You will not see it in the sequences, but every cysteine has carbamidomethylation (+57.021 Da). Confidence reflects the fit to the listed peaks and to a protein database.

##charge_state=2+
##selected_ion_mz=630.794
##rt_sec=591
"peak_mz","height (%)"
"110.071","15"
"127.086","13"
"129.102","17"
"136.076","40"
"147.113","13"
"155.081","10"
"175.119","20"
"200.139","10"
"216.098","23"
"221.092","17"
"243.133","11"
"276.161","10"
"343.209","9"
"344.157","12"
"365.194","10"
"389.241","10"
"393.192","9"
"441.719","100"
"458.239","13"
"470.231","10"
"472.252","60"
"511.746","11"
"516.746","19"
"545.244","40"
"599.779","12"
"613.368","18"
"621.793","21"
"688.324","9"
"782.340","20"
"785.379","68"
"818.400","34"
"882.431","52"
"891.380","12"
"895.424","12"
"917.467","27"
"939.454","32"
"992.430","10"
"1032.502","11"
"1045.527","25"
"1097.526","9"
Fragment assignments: 175.119 is y1, 472.252 is y4, 688.324 is y6, 785.379 is y7, 393.192 is y7²⁺, 882.431 is y8, 441.719 is y8²⁺, 939.454 is y9, 470.231 is y9²⁺, 1097.526 is y11, 221.092 is b2, 511.746 is y10-H2O²⁺, 621.793 is precursor-H2O²⁺, 127.086 is GP-CO internal, 155.081 is GP internal, 216.098 is GTG internal, 136.076 is Y immonium
Proposed peptide: YGTGPPTDPAER
Confidence in the match: 0.99
Other possibilities: none
Calculated monoisotopic mass: 1259.5782 Da
Matched intensity: 58%
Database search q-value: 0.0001
Observed mass: 1259.573 Da
Order not fixed by the main ion series: T7-D8, P9-E11

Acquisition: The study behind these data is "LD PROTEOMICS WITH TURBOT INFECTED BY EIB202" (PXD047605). The sample derives from Scophthalmus maximus. Sample details: material: liver lipid droplets; time: 48 hours post-injection; treatment: PBS injection (control). Proteins were digested with trypsin. Instrument used: Q Exactive HF. Fragmentation used: HCD.